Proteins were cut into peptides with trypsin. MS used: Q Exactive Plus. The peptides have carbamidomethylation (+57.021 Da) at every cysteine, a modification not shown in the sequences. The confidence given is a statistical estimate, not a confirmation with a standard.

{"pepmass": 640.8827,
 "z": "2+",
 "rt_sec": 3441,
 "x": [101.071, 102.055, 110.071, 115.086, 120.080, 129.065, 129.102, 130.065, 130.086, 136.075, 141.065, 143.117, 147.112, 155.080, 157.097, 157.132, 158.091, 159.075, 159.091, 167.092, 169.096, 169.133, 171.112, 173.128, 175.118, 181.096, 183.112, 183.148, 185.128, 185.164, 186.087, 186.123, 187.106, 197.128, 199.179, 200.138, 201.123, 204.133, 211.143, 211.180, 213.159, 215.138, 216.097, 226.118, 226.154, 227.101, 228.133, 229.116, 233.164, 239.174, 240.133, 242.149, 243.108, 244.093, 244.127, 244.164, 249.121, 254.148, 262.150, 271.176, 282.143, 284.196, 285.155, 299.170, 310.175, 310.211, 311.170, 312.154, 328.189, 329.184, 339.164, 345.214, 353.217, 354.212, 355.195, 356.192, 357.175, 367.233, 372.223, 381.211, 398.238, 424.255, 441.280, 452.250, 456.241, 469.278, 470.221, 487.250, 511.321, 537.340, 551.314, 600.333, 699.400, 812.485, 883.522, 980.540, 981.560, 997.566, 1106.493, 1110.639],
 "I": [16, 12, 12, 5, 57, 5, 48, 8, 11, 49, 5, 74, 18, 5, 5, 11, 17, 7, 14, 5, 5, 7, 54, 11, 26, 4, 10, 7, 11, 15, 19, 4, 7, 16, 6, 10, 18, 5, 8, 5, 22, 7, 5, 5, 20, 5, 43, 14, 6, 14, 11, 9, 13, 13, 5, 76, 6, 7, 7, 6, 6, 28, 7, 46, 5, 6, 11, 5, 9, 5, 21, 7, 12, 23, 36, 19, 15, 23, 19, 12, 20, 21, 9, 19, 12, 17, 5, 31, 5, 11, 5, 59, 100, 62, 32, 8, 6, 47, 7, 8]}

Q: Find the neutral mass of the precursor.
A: That works out to 1279.751 Da: (m/z − 1.00728) × 2.

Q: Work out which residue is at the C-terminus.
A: Lysine (K).

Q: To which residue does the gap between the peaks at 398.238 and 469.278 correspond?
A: The interval measures 71.040 and matches alanine (A), residue mass 71.037.

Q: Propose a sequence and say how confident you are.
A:
1) GLLNAIVIDQPK, firm, 99%

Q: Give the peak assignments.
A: y6 699.400; y2 244.164; a2 143.117; y7 812.485; y5 600.333; b2 171.112; y1-H2O 129.102; y9 997.566; int(LNA) 299.170; int(LN) 228.133; y3-NH3 355.195; y8 883.522; y4 487.250; b3 284.196; y3-H2O 354.212; int(IV) 213.159; y2-H2O 226.154; b4 398.238; b5-NH3 452.250; y3 372.223; int(NA) 186.087; y1 147.112; int(ID-CO) 201.123; int(NA-CO) 158.091; b5 469.278; imm Q 101.071; int(IV-CO) 185.164; int(IDQ) 357.175; int(ID) 229.116; int(DQ) 244.093; b4-NH3 381.211; int(VIDQ) 456.241; y1-NH3 130.086; int(AI) 185.128; int(AI-CO) 157.132; int(LN-CO) 200.138; a5 441.280; y9-NH3 980.540; y10 1110.639; int(QP) 226.118; y4-NH3 470.221; int(DQ-CO) 216.097